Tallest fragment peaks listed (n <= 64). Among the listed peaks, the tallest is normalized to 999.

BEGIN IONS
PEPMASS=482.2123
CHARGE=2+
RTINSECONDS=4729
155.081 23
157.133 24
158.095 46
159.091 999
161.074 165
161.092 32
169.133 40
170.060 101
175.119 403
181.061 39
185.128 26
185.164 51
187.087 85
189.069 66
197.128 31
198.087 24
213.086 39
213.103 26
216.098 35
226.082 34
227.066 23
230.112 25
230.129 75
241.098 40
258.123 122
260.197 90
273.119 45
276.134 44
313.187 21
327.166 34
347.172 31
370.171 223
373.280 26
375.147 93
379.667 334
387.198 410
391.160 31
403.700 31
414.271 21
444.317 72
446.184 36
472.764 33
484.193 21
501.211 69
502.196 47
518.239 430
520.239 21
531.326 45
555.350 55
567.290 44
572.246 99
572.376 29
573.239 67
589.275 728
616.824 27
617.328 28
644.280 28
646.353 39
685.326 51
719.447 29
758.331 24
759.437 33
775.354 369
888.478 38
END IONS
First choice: GMWAMPDR (99%)
Calculated monoisotopic mass: 962.4102 Da
Error: -0.2 ppm
Share of listed intensity explained: 74%
Bonds covered: 5 of 7
Species: Ruegeria pomeroyi
Observed mass: 962.410 Da
Peak assignments: 158.095 [y1-NH3+], 159.091 [W immonium], 161.074 [a2+], 175.119 [y1+], 189.069 [b2+], 213.086 [int. PD], 230.129 [int. WA-CO], 258.123 [int. WA], 273.119 [y2-NH3+], 370.171 [y3-NH3+], 375.147 [b3+], 379.667 [y6-NH3++], 387.198 [y3+], 446.184 [b4+], 501.211 [y4-NH3+], 518.239 [y4+], 572.246 [y5-NH3+], 589.275 [y5+], 758.331 [y6-NH3+], 775.354 [y6+]
Likely co-fragmented peptide: QDFQALIK/2 at m/z 481.77, with 260.197 [y2+], 373.280 [y3+], 391.160 [b3+], 444.317 [y4+], 572.376 [y5+], 719.447 [y6+]

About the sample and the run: Organisms in this study: Alteromonas macleodii and Ruegeria pomeroyi DSS-3. Experimental condition: strain: DSS-3; material: cells; medium: acetate. For digestion, trypsin was used. Acquisition was done on Orbitrap Fusion.